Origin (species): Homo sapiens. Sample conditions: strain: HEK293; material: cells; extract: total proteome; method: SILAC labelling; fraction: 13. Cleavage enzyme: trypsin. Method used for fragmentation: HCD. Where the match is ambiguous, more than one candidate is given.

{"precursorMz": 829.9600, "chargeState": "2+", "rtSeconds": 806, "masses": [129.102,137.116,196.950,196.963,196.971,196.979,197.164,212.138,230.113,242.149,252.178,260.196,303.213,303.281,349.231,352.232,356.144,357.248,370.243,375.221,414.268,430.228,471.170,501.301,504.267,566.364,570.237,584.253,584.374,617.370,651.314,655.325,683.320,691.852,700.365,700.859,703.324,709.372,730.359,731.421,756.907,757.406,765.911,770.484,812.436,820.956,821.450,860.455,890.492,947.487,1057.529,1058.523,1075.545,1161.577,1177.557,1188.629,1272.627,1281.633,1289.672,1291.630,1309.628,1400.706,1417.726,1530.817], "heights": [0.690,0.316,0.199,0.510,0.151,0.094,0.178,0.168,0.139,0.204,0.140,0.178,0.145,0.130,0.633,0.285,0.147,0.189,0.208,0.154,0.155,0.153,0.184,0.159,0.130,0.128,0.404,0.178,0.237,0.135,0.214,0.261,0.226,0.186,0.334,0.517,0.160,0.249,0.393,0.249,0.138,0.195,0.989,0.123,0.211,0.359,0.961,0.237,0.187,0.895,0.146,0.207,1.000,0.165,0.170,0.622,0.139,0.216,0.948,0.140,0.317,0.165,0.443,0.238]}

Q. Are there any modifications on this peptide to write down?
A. Nope.

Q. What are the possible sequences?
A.
1. KLQTLQSENSNLRK | 99%

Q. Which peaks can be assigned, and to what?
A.
* 1075.545 = y9
* 765.911 = y13(2+)
* 821.450 = precursor-17(2+)
* 1289.672 = y11
* 947.487 = y8
* 129.102 = y1-18
* 1188.629 = y10
* 700.859 = y12-17(2+)
* 1417.726 = y12
* 820.956 = precursor-18(2+)
* 700.365 = y12-18(2+)
* 352.232 = b3-18
* 709.372 = y12(2+)
* 1530.817 = y13
* 584.374 = b5
* 860.455 = y7
* 370.243 = b3
* 1058.523 = y9-17
* 242.149 = int(LQ)
* 757.406 = y13-17(2+)
* 1400.706 = y12-17
* 430.228 = int(TLQS)
* 1057.529 = y9-18
* 303.213 = y2
* 230.113 = int(QT)
* 756.907 = b13(2+)
* 617.370 = y5
* 566.364 = b5-18

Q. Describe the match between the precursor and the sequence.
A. The calculated m/z equals 829.9628; accordingly, the error equals -3.4 ppm.

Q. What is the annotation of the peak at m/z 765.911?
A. That's y13(2+) at m/z 765.911, in other words the last 13 residues (LQTLQSENSNLRK), charge 2+.

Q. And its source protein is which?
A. ARF GTPase-activating protein GIT2 (GIT2, Q14161), residues 464 to 477.